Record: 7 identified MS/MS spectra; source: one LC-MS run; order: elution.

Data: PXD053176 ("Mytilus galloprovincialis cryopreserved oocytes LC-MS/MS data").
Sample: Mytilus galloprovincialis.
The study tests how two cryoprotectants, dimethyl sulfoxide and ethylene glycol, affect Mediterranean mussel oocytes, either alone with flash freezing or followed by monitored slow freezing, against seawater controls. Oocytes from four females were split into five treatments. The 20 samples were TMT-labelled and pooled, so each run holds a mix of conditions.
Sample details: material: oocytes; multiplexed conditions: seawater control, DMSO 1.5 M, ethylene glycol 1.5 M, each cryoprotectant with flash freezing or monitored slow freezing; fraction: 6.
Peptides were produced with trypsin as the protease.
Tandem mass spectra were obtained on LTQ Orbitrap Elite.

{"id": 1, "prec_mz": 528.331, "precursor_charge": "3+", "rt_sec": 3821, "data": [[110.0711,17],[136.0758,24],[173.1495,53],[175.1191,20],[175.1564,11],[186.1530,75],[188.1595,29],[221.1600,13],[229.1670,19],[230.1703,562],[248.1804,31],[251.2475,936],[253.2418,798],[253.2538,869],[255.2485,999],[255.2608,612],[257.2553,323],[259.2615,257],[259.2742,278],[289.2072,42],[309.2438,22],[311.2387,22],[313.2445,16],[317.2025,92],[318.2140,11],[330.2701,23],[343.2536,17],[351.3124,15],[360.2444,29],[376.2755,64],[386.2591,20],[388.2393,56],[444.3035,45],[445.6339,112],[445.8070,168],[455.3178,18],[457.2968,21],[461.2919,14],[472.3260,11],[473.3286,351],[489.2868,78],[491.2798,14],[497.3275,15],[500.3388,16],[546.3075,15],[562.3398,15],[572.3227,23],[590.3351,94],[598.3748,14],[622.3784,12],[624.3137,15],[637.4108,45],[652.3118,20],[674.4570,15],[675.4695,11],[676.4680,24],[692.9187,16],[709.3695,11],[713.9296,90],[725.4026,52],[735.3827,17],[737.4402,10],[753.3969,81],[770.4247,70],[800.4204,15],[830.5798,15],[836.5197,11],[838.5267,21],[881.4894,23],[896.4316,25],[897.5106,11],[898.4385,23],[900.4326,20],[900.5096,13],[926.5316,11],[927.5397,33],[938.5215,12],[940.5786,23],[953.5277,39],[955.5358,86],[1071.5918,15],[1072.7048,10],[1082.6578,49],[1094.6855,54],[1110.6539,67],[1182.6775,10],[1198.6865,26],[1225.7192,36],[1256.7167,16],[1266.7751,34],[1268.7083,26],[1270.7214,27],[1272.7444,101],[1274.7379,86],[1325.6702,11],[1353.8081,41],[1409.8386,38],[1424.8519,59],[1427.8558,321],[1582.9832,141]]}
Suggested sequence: (tmt)-SATTYK(tmt)PK(tmt)
Confidence: probable
Ion assignments: Imm-Y (136.0758), cleaved tag (230.1703), a1 (289.2072), b1 (317.2025), a2 (360.2444), y1 (376.2755), b2 (388.2393), y2-H2O (455.3178), a3 (461.2919), y2 (473.3286), b3 (489.2868), y4(2+) (497.3275), a4 (562.3398), b4-H2O (572.3227), b4 (590.3351), y6(2+) (598.3748), a5 (725.4026), b5-H2O (735.3827), b5 (753.3969), y3 (830.5798), a6 (1082.6578), y5 (1094.6855), b6 (1110.6539), y7 (1266.7751), precursor (1582.9832)

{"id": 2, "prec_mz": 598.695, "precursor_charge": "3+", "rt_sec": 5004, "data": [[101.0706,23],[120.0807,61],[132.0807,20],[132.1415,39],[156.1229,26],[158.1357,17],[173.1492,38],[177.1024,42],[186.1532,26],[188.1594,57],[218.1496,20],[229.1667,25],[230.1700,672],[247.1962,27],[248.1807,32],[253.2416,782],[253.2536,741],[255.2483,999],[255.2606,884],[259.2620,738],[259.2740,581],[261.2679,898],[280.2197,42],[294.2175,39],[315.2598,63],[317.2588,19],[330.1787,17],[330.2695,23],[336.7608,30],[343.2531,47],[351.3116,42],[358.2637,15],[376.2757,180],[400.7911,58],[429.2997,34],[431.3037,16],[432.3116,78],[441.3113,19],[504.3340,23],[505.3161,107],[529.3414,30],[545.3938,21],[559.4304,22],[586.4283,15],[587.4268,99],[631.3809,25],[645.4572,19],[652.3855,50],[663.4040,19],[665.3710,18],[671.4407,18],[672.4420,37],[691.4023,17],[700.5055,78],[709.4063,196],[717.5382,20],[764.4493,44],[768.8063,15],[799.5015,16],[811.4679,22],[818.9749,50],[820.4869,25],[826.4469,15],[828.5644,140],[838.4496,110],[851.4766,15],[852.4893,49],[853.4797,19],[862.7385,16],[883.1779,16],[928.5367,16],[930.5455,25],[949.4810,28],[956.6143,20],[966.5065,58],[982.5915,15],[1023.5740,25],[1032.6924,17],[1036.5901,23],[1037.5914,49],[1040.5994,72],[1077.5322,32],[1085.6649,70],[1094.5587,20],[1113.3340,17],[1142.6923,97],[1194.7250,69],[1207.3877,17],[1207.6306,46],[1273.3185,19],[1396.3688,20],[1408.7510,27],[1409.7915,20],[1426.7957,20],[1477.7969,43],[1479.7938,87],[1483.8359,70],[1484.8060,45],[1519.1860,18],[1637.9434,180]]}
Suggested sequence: (tmt)-K(tmt)LQQEGFEK(tmt)
Confidence: probable
Ion assignments: Imm-Q (101.0706), Imm-F (120.0807), cleaved tag (230.1700), b1(2+) (294.2175), y1-H2O (358.2637), y1 (376.2757), y2 (505.3161), a1 (559.4304), b1 (587.4268), y3 (652.3855), y4-H2O (691.4023), b2 (700.5055), y4 (709.4063), b3 (828.5644), y5 (838.4496), y6-NH3 (949.4810), b4 (956.6143), y6 (966.5065), y7-NH3 (1077.5322), b5 (1085.6649), y7 (1094.5587), b6 (1142.6923), y8 (1207.6306)

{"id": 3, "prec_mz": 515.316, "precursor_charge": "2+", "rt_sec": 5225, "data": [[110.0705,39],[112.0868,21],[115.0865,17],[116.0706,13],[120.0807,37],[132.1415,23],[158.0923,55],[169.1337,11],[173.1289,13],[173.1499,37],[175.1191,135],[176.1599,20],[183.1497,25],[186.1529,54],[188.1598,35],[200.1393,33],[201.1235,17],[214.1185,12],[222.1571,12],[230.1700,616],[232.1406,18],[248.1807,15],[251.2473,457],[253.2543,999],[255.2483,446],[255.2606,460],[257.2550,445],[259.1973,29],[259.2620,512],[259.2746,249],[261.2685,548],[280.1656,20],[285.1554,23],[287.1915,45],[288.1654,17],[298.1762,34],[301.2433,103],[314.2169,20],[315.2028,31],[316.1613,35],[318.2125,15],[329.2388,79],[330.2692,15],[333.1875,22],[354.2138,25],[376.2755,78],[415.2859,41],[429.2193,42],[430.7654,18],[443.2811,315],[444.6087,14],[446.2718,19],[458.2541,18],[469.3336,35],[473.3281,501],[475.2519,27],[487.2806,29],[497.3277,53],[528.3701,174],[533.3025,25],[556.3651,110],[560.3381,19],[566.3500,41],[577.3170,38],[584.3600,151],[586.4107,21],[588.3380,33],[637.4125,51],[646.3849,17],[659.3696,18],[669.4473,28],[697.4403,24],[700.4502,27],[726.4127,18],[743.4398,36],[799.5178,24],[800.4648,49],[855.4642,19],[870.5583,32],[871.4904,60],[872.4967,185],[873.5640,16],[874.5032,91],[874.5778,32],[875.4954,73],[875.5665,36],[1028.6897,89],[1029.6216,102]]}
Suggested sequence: (tmt)-GPLSITGR
Confidence: probable
Ion assignments: Imm-R-NH3 (112.0868), y1-NH3 (158.0923), y1 (175.1191), cleaved tag (230.1700), y2 (232.1406), a1 (259.1973), b1 (287.1915), y3-NH3 (316.1613), y3 (333.1875), y4 (446.2718), a3 (469.3336), b3 (497.3277), y5 (533.3025), a4 (556.3651), b4-H2O (566.3500), b4 (584.3600), y6 (646.3849), a5 (669.4473), b5 (697.4403), y7-NH3 (726.4127), y7 (743.4398), precursor (1029.6216)

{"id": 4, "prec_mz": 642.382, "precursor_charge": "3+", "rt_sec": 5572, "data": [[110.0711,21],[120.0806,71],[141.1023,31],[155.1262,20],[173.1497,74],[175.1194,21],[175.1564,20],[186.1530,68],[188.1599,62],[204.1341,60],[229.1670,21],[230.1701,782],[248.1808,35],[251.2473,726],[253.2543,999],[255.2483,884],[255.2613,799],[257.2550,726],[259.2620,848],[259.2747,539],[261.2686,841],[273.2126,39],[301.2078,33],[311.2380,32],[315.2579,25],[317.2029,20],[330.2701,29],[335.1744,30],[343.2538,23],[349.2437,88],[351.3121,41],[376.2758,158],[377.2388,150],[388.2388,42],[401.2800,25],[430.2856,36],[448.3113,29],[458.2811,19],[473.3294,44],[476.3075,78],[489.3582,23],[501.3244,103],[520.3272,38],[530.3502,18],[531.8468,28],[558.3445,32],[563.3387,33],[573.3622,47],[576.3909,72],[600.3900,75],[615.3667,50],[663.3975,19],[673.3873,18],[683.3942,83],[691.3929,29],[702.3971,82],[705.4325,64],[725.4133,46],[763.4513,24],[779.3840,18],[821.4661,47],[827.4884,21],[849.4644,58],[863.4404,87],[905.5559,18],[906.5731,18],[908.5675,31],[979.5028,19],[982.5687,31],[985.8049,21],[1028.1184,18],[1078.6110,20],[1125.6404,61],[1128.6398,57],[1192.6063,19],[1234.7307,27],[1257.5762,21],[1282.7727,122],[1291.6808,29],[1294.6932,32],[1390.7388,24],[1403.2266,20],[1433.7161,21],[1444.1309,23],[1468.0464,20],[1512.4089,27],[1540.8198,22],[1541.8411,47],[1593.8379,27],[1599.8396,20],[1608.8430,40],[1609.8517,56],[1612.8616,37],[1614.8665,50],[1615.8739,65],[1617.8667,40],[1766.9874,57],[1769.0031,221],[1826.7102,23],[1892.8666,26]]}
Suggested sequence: (tmt)-FVSQGDK(tmt)ESLK(tmt)
Confidence: probable
Ion assignments: Imm-F (120.0806), cleaved tag (230.1701), a1 (349.2437), y1 (376.2758), b1 (377.2388), a2 (448.3113), b2 (476.3075), y2 (489.3582), y5(2+) (531.8468), b3 (563.3387), y3 (576.3909), a4 (663.3975), b4-H2O (673.3873), b4 (691.3929), y4 (705.4325), y9(2+) (725.4133), b6 (863.4404), y7 (1234.7307)

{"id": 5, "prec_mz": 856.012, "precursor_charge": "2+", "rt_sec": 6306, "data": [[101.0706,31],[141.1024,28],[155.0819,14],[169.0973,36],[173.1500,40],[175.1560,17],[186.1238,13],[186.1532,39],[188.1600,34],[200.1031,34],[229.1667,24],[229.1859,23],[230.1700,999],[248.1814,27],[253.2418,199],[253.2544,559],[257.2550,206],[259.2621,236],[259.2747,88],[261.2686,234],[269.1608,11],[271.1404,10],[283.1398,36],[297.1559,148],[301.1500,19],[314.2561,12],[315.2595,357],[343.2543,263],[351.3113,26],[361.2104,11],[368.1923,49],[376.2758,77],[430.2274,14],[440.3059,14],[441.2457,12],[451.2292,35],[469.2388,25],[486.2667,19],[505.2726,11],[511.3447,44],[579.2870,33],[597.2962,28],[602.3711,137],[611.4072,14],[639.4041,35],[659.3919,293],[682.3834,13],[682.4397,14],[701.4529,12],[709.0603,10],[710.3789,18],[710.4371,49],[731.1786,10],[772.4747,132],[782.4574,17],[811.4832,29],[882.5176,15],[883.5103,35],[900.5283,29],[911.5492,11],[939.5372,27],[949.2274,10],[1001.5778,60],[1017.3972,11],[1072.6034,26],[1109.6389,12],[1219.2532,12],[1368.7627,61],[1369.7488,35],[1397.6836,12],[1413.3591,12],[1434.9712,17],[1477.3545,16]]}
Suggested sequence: (tmt)-IPAQATQLGPEK(tmt)
Confidence: confident
Ion assignments: Imm-Q (101.0706), cleaved tag (230.1700), int(AQA) (271.1404), int(QAT-H2O) (283.1398), int(PAQ) (297.1559), int(QAT) (301.1500), a1 (315.2595), b1 (343.2543), int(PAQA) (368.1923), y1 (376.2758), b2 (440.3059), int(PAQAT) (469.2388), b3 (511.3447), int(PAQATQ) (597.2962), y3 (602.3711), a4 (611.4072), b4 (639.4041), y4 (659.3919), a5 (682.4397), b5 (710.4371), y5 (772.4747), b6 (811.4832), y6-H2O (882.5176), y6-NH3 (883.5103), y6 (900.5283), a7 (911.5492), b7 (939.5372), y7 (1001.5778), y8 (1072.6034), b9 (1109.6389), y11 (1368.7627)

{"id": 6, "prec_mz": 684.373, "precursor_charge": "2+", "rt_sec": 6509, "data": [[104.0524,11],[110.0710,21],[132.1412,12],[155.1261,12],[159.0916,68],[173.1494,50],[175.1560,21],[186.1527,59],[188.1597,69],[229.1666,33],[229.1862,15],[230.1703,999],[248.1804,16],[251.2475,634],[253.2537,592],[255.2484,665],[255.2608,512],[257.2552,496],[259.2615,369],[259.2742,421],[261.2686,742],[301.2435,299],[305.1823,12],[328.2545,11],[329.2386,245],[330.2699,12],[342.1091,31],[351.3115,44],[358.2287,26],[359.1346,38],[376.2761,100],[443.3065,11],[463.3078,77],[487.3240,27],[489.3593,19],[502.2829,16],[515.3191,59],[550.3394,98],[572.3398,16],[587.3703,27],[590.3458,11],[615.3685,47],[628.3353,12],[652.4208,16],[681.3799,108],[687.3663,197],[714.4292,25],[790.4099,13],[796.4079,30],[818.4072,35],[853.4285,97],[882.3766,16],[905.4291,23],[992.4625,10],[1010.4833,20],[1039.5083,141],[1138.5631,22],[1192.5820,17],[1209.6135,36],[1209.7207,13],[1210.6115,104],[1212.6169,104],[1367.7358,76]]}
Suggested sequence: (tmt)-VWGDMSSK(tmt)
Confidence: confident
Ion assignments: Imm-M (104.0524), Imm-W (159.0916), cleaved tag (230.1703), a1 (301.2435), b1 (329.2386), int(WGD) (359.1346), y1 (376.2761), y2 (463.3078), a2 (487.3240), b2 (515.3191), y3 (550.3394), b3 (572.3398), y4 (681.3799), b4 (687.3663), a5 (790.4099), y5 (796.4079), b5 (818.4072), y6 (853.4285), b7 (992.4625), y7 (1039.5083), precursor (1367.7358)

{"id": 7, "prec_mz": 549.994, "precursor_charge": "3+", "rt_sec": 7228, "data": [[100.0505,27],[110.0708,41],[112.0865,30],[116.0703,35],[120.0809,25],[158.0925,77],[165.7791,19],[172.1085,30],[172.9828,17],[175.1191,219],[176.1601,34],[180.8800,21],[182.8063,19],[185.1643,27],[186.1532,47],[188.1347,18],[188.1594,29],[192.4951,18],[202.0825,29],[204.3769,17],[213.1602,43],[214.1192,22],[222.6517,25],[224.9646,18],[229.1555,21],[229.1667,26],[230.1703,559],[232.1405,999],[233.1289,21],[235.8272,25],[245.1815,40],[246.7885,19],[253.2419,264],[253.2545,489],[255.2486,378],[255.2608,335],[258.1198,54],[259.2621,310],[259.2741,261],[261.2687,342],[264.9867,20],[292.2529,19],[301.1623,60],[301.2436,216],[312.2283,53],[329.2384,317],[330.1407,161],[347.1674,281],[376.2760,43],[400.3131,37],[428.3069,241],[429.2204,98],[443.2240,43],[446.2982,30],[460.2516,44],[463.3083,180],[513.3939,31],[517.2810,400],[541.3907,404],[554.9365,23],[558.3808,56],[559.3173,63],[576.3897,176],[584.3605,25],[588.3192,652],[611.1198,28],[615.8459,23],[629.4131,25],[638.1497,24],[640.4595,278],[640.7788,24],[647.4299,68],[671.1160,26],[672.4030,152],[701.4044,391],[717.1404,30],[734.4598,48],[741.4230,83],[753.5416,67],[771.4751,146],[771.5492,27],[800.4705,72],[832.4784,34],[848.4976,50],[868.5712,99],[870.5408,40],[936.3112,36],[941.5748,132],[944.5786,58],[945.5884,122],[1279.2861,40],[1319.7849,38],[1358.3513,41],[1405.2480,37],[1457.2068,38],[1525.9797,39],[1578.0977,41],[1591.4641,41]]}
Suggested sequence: (tmt)-TADAIVNSALSK(tmt)
Confidence: confident
Ion assignments: cleaved tag (230.1703), y1 (376.2760), y2 (463.3083), b3 (517.2810), y3-H2O (558.3808), y3 (576.3897), b4 (588.3192), y4-H2O (629.4131), y4 (647.4299), b5 (701.4044), y5 (734.4598), b6 (800.4705), y6 (848.4976)